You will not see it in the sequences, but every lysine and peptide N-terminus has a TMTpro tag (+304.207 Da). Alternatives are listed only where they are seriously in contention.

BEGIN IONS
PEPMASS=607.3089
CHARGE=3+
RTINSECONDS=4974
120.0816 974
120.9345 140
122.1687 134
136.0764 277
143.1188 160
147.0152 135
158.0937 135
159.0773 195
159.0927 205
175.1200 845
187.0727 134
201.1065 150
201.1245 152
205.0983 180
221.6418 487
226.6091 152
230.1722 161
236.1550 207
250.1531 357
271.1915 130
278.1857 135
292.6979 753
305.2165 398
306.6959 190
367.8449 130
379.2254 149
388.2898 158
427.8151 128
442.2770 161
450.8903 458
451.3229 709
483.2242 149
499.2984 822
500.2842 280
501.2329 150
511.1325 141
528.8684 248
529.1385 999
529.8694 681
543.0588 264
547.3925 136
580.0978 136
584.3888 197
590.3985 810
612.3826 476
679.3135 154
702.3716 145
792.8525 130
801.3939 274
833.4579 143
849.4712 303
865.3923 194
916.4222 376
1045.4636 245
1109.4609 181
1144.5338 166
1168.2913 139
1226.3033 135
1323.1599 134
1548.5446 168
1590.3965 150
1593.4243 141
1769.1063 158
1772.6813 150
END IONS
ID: HGIVEDWDLM[Oxidation]ER [confident, 99%]
Modified residues: oxidation on M10 | Precursor error: +8.4 ppm | Matched intensity: 35% | Backbone bonds with an ion: 7 of 11 | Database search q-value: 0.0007 | Observed mass: 1818.905 Da
Ions assigned:
158.0937  y1-17
159.0927  W immonium
175.1200  y1
221.6418  b1^2
250.1531  b2^2
305.2165  cleaved tag
306.6959  b3^2
442.2770  b1
499.2984  b2
500.2842  y4-64
584.3888  a3
612.3826  b3
679.3135  y5
801.3939  y6-64
865.3923  y6
916.4222  y7-64
1045.4636  y8-64
1109.4609  y8
1144.5338  y9-64

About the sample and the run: Sample source (organism): Mus musculus. Experimental condition: run type: fraction series; material: cerebellum; fraction: 54. For digestion, trypsin was used. Acquisition details: instrument Orbitrap Exploris 480, fragmentation HCD.